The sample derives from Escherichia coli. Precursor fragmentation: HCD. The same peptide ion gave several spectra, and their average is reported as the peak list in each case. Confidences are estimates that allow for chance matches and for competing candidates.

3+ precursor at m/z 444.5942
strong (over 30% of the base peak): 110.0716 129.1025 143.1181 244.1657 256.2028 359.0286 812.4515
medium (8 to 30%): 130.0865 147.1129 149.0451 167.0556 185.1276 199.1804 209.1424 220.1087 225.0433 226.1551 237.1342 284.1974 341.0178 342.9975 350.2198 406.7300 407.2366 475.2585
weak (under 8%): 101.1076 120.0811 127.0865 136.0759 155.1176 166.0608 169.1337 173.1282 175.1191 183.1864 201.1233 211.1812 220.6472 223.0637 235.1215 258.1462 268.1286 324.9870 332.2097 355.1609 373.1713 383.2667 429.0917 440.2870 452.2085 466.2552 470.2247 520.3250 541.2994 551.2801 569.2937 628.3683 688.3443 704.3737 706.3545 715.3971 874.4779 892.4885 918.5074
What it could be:
#1 (+57.02)-LLVHPSTSPVPK | 0.99
Calculated monoisotopic mass: 1330.7609 Da | Bond coverage: 8 of 11 | Species: Escherichia coli | Order not fixed by the main ion series: L1-L2, T7-S8, P9-V10
Labelled peaks: 101.1076: immonium K, 110.0716: immonium H, 129.1025: y1-H2O, 130.0865: y1-NH3, 143.1181: a1, 147.1129: y1, 209.1424: int. VH-CO, 220.6472: y4++, 226.1551: y2-H2O, 235.1215: int. HP, 237.1342: int. VH, 244.1657: y2, 256.2028: a2, 284.1974: b2, 350.2198: int. LVH, 373.1713: int. PSTS, 383.2667: b3, 406.7300: y8++, 440.2870: y4, 466.2552: y9-H2O++, 470.2247: int. PSTSP, 475.2585: y9++, 520.3250: b4, 569.2937: int. PSTSPV, 628.3683: y6, 715.3971: y7, 812.4515: y8, 874.4779: b8-H2O, 892.4885: b8